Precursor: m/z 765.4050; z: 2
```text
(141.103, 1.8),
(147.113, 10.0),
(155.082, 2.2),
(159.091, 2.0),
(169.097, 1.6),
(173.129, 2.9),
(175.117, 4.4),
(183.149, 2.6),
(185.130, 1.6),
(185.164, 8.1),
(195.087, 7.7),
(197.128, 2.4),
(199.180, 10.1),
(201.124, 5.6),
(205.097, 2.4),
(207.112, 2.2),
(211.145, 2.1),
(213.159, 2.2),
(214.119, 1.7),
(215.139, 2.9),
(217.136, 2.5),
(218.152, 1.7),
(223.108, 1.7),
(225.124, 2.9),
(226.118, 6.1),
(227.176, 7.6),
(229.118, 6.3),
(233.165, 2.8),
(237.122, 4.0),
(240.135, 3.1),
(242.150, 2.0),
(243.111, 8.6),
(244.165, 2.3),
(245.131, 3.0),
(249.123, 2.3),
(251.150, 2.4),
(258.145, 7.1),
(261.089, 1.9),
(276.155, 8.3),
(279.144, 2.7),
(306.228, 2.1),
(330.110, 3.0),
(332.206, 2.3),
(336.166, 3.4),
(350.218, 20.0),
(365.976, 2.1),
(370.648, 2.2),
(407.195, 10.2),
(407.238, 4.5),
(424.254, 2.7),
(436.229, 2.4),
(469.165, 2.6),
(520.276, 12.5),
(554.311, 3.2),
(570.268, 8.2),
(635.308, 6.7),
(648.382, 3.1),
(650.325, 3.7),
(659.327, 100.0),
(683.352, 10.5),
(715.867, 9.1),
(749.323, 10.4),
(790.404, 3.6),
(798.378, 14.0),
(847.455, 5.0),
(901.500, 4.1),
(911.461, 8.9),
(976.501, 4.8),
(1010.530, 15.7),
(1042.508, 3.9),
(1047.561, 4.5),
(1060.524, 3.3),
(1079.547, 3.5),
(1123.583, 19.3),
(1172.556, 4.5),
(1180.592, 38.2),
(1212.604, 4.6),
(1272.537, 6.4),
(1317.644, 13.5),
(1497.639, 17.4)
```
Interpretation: VIHGFEVLDIMEK
Confidence: 99%
Next best: none close
Monoisotopic mass: 1528.7960 Da | Bonds covered: 11 of 12 | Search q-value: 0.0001 | Neutral mass: 1528.795 Da | Order not fixed by the main ion series: V7-L8
Labelled peaks: y1 = 147.11, a2 = 185.16, internal HG = 195.09, internal EV-CO = 201.12, internal GF = 205.10, b2 = 213.16, internal IM-CO = 217.14, internal EV = 229.12, internal IM = 245.13, internal IH = 251.15, y2-H2O = 258.15, internal ME = 261.09, y2 = 276.16, b3-H2O = 332.21, b3 = 350.22, y3 = 407.20, b4 = 407.24, y4 = 520.28, b5 = 554.31, y5 = 635.31, y11-H2O²⁺ = 650.33, y11²⁺ = 659.33, b6 = 683.35, y12²⁺ = 715.87, y7 = 847.46, y8 = 976.50, b9 = 1010.53, y9 = 1123.58, y10 = 1180.59, y11 = 1317.64

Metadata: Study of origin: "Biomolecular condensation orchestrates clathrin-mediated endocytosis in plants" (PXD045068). Sample: Arabidopsis thaliana. The sample: strain: PSB-D; material: cell suspension culture. Digest: trypsin. The mass spectrometer was Q Exactive.